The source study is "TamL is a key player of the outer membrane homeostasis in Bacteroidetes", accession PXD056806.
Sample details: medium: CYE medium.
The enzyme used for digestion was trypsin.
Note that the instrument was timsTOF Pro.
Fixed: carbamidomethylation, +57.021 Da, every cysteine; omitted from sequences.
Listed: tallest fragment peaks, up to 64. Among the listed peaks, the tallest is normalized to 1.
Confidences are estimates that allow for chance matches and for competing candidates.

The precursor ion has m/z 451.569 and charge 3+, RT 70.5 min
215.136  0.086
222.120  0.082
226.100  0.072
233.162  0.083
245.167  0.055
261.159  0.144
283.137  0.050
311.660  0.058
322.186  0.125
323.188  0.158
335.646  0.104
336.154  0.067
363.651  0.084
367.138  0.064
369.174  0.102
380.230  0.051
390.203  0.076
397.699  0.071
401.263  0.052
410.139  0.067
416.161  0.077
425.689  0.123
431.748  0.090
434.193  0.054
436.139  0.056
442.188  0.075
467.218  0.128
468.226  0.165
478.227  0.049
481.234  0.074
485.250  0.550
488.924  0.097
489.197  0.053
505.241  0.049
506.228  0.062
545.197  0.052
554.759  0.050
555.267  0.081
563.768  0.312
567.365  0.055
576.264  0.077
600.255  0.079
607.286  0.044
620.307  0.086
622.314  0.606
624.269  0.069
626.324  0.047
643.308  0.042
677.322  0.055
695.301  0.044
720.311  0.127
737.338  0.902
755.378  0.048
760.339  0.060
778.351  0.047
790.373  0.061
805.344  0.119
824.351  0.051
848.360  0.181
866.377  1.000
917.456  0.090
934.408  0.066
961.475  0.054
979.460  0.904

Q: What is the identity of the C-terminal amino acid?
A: Arginine (R)

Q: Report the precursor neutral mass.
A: 1351.685 Da; that is (m/z − 1.00728) times 3.

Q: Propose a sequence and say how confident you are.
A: {"ILFLEDHYFR": "99%"}

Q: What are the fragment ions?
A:
internal-LF	261.159
y4 2+	311.660
y2	322.186
y5 2+	369.174
internal-FLE	390.203
y3-NH3	468.226
y7-H2O 2+	481.234
y3	485.250
internal-EDHY	545.197
y8-H2O 2+	554.759
y8 2+	563.768
y9 2+	620.307
y4	622.314
y5-NH3	720.311
y5	737.338
y6-H2O	848.360
y6	866.377
y7	979.460

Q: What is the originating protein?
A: branched-chain-amino-acid transaminase (BKM63_02075, A0A1J7CR73), residues 38 to 47; the same sequence is also encoded elsewhere (other genes: 1).

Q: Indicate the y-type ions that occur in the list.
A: y2, y3, y4, y5, y6, y7, y8 and y9.

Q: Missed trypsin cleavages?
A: Zero missed sites.